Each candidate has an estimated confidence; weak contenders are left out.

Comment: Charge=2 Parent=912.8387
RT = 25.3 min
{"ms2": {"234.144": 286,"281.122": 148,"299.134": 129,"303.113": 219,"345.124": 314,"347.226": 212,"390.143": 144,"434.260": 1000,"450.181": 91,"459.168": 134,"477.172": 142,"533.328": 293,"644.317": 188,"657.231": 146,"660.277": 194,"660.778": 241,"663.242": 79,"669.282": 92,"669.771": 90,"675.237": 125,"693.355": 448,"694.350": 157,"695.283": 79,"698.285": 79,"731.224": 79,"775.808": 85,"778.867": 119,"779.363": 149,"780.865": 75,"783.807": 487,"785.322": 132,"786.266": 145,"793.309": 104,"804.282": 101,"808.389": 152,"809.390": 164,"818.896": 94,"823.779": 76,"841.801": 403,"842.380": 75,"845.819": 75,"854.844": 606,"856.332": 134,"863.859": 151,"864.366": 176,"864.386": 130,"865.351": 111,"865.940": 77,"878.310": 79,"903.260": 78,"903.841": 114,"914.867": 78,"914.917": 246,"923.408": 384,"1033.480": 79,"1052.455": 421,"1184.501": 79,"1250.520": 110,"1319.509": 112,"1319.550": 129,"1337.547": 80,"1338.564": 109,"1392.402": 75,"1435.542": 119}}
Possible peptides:
1. AAC[+57.0215]SSS[+79.9663]EEDDC[+57.0215]VSLSK | 80%
2. AAC[+57.0215]SS[+79.9663]SEEDDC[+57.0215]VSLSK | 20%
Taxon: Homo sapiens
Observed mass: 1823.663 Da
Peak annotations (best match): y4 434.260 | y6 693.355 | y9 1052.455 | y14^2 841.801 | y8 923.408 | y5 533.328 | y2 234.144 | b3 303.113 | y3 347.226 | precursor-H3PO4^2+i 864.366 | y7 808.389 | precursor-H3PO4^2 863.859 | b4 390.143 | b5 477.172 | b5-H2O 459.168 | b7-H3PO4 675.237 | y12 1435.542 | precursor-H2O^2 903.841 | y11-H3PO4 1250.520 | b8-H3PO4 804.282 | y12-H3PO4^2 669.282 | y12-H3PO4 1337.547

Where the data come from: Organism(s): Homo sapiens. The protease here was trypsin. The experiment used autoflex as its mass spectrometer.